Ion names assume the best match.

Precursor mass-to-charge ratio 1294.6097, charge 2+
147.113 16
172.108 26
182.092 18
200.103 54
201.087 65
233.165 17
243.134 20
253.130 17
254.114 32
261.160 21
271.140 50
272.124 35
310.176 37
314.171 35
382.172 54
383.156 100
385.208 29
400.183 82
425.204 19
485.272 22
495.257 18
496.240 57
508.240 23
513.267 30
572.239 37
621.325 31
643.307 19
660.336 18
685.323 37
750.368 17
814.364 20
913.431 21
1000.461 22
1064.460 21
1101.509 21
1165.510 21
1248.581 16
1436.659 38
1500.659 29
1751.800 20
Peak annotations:
ion	m/z
y1 +K	147.113
y2 +Y	310.176
y3 +D	425.204
y4 +M[Oxidation]	572.239
y5 +L	685.323
y6 +E	814.364
y8 +SY	1064.460
y9 +T	1165.510
y12 +STF	1500.659
b2 +QA	200.103
b3 +A	271.140
b4 +E	400.183
b5 +L	513.267
b6 +F	660.336
y4-64	508.240
y5-64	621.325
y6-64	750.368
y7-64	913.431
y8-64	1000.461
y9-64	1101.509
y10-64	1248.581
y12-64	1436.659
y15-64	1751.800
b2-18	182.092
b3-18	253.130
b3-17	254.114
b4-18	382.172
b4-17	383.156
b5-18	495.257
b5-17	496.240
b6-17	643.307
a2	172.108
a5	485.272
internal AE	201.087
internal LF-28	233.165
internal EL	243.134
internal LF	261.160
internal AAE	272.124
internal AEL	314.171
internal AAEL	385.208
Proposed peptides:
* QAAELFLDTVSTFTSYELM[Oxidation]DYK (prob. 0.98)
Calculated monoisotopic mass: 2587.2040 Da
Mass error: +0.3 ppm
Bond coverage: 14 of 21
From protein: 26S proteasome non-ATPase regulatory subunit 6 (PSMD6, Q15008)
Taxon: Homo sapiens
Observed mass: 2587.205 Da

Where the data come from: Sampled organism(s): Homo sapiens. Conditions of this sample: clinical group: histologically normal; time: fetal; material: ovary; extract: SDS-PAGE gel protein fractionation; method: gel fractionation, LTQ Orbitrap Velos; fraction: 16. Enzyme used for proteolysis: trypsin. Fragmentation used: HCD.